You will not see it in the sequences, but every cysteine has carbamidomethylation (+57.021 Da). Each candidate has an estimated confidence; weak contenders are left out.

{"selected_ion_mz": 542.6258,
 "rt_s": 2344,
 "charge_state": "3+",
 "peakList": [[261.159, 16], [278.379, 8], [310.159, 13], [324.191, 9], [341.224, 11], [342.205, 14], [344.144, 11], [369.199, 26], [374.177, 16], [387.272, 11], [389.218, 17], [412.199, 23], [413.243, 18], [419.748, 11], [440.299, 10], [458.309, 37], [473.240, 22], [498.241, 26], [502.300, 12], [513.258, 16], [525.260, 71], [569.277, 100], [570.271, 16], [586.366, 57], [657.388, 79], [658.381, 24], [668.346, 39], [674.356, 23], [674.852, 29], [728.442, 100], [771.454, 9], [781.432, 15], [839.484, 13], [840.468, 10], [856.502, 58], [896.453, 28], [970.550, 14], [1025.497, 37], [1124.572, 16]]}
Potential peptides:
1) FLQLVEDLVAEGHR | firm
Chemical formula: C73H116N20O22; Theoretical neutral mass: 1624.8573 Da; Error: -1.1 ppm; Bond coverage: 10 of 13; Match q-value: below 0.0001
Peak identities: 369.199 y3 | 498.241 y4 | 569.277 y5 | 668.346 y6 | 781.432 y7 | 896.453 y8 | 1025.497 y9 | 513.258 y9(2+) | 1124.572 y10 | 261.159 b2 | 389.218 b3 | 502.300 b4 | 674.356 y12-18(2+) | 674.852 y12-17(2+) | 344.144 internal VED
Likely interfering peptide: MIEVIAIQAAQAVLR (3+), giving 387.272 y3 | 458.309 y4 | 473.240 b4 | 586.366 y5 | 728.442 y7 | 856.502 y8

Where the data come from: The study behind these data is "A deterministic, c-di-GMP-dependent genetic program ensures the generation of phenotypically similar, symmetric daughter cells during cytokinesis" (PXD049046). Organism of origin: Myxococcus xanthus. Conditions of this sample: material: cells; treatment: biotin 100 µM and cephalexin 35 µg/ml; time: 4 h; medium: 1% CTT liquid medium; extract: streptavidin enrichment of biotinylated proteins, on-bead tryptic digest. Peptides were produced with trypsin as the protease. Setup: Orbitrap Exploris 480, HCD.